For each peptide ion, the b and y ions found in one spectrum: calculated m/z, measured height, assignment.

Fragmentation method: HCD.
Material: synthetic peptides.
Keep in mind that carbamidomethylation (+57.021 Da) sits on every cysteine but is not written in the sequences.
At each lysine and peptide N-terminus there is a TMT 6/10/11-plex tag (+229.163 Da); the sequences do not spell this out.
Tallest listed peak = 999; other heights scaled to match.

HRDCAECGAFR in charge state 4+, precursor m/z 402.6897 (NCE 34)
175.119 | 999 (y1)
197.116 | 20 (y3²⁺)
213.457 | 30 (b3³⁺)
262.169 | 20 (b2²⁺)
266.801 | 50 (b4³⁺)
319.682 | 539 (b3²⁺)
322.187 | 649 (y2)
367.229 | 20 (b1)
393.224 | 320 (y3)
399.698 | 480 (b4²⁺)
435.216 | 330 (b5²⁺)
450.246 | 609 (y4)
499.737 | 460 (b6²⁺)
579.753 | 70 (b7²⁺)
608.263 | 70 (b8²⁺)
610.277 | 140 (y5)
638.357 | 20 (b3)
869.425 | 20 (b5)
998.468 | 20 (b6)

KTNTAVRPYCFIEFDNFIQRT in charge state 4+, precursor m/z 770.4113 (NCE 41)
120.066 | 70 (y1)
276.167 | 150 (y2)
294.218 | 90 (b1²⁺)
344.742 | 70 (b2²⁺)
401.763 | 110 (b3²⁺)
404.225 | 170 (y3)
452.287 | 180 (b4²⁺)
487.805 | 420 (b5²⁺)
517.309 | 240 (y4)
537.340 | 250 (b6²⁺)
550.645 | 220 (b10³⁺)
587.428 | 110 (b1)
599.668 | 210 (b11³⁺)
615.390 | 110 (b7²⁺)
637.362 | 300 (b12³⁺)
664.378 | 210 (y5)
680.376 | 460 (b13³⁺)
767.742 | 350 (b15³⁺)
778.421 | 999 (y6)
825.464 | 220 (b10²⁺)
893.448 | 290 (y7)
898.998 | 230 (b11²⁺)
955.540 | 160 (b12²⁺)
1020.061 | 140 (b13²⁺)
1040.516 | 240 (y8)
1151.109 | 100 (b15²⁺)
1169.559 | 330 (y9)
1208.130 | 130 (b16²⁺)

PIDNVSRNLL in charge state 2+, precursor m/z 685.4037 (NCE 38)
132.102 | 40 (y1)
245.186 | 60 (y2)
327.223 | 30 (b1)
440.307 | 230 (b2)
506.293 | 410 (b7²⁺)
555.334 | 869 (b3)
563.314 | 350 (b8²⁺)
602.362 | 90 (y5)
619.856 | 190 (b9²⁺)
669.377 | 450 (b4)
701.430 | 80 (y6)
768.445 | 370 (b5)
815.473 | 999 (y7)
855.477 | 170 (b6)
930.500 | 220 (y8)
1043.584 | 110 (y9)

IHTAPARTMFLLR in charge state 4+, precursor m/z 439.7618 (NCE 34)
175.119 | 509 (y1)
240.660 | 440 (b2²⁺)
288.203 | 70 (y2)
291.184 | 140 (b3²⁺)
326.201 | 10 (b7³⁺)
326.703 | 50 (b4²⁺)
343.254 | 649 (b1)
368.883 | 30 (y9³⁺)
401.287 | 90 (y3)
468.776 | 20 (y7²⁺)
480.313 | 350 (b2)
504.295 | 160 (y8²⁺)
548.355 | 150 (y4)
552.821 | 999 (y9²⁺)
588.340 | 210 (y10²⁺)
638.863 | 160 (y11²⁺)
652.398 | 30 (b4)
679.396 | 70 (y5)
780.444 | 130 (y6)

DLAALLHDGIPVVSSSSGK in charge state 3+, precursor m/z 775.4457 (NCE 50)
345.197 | 220 (b1)
376.276 | 70 (y1)
433.297 | 70 (y2)
458.281 | 220 (b2)
482.295 | 10 (b7²⁺)
520.329 | 60 (y3)
529.318 | 569 (b3)
539.808 | 50 (b8²⁺)
568.319 | 20 (b9²⁺)
600.355 | 999 (b4)
607.361 | 50 (y4)
694.393 | 30 (y5)
713.440 | 519 (b5)
781.425 | 60 (y6)
826.524 | 170 (b6)
880.494 | 30 (y7)
1076.615 | 10 (y9)

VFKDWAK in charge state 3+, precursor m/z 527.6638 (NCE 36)
329.239 | 190 (b1)
376.276 | 170 (y1)
417.286 | 70 (b3²⁺)
447.313 | 170 (y2)
474.800 | 999 (b4²⁺)
476.307 | 50 (b2)
553.342 | 100 (y5²⁺)
567.839 | 90 (b5²⁺)
603.358 | 90 (b6²⁺)
626.876 | 360 (y6²⁺)
633.392 | 519 (y3)
748.419 | 110 (y4)
948.592 | 60 (b4)
1134.671 | 10 (b5)
1205.708 | 10 (b6)
1252.745 | 20 (y6)

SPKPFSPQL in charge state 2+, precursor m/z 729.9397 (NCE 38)
260.160 | 110 (y2)
317.202 | 659 (b1)
357.213 | 639 (y3)
414.255 | 10 (b2)
434.786 | 40 (b4²⁺)
444.245 | 120 (y4)
508.321 | 490 (b5²⁺)
551.837 | 999 (b6²⁺)
571.842 | 20 (y8²⁺)
600.363 | 70 (b7²⁺)
664.392 | 509 (b8²⁺)
688.366 | 180 (y6)
771.513 | 230 (b3)
1015.634 | 90 (b5)
1045.624 | 30 (y7)
1102.666 | 130 (b6)
1142.677 | 220 (y8)